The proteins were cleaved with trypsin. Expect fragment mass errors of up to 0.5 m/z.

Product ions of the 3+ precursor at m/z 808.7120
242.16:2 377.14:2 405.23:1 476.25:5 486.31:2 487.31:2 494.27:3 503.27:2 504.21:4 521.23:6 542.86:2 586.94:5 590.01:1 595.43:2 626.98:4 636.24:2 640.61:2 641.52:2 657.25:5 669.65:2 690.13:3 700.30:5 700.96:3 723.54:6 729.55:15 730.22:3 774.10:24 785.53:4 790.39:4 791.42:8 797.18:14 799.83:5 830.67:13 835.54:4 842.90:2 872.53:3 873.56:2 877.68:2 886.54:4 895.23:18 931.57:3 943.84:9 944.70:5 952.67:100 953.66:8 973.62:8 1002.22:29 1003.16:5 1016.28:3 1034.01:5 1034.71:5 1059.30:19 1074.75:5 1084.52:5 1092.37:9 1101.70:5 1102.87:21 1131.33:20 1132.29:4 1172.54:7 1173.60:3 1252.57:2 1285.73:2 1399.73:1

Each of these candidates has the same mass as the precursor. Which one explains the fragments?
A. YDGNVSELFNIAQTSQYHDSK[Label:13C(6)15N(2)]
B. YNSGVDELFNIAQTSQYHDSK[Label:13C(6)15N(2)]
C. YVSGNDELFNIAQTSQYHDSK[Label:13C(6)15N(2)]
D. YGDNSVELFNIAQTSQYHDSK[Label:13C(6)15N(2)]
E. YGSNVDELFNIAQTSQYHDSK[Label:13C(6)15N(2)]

E

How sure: 99%
Explained peaks: y4 = 494.27; y5 = 657.25; y6 = 785.53; y7 = 872.53; y8 = 973.62; y9 = 1101.70; y10 = 1172.54; y10(2+) = 586.94; y11 = 1285.73; y12 = 1399.73; y13(2+) = 774.10; y14(2+) = 830.67; y15(2+) = 895.23; y16(2+) = 952.67; y17(2+) = 1002.22; y18(2+) = 1059.30; y19(2+) = 1102.87; y20(2+) = 1131.33; b5 = 521.23; b6 = 636.24; b11 = 1252.57; b11(2+) = 626.98; b18(2+) = 1034.71; b19(2+) = 1092.37; y4-H2O = 476.25; y9-NH3 = 1084.52; y19-H2O(3+) = 729.55; y16-H2O(2+) or y16-NH3(2+) = 943.84; y10 isotope = 1173.60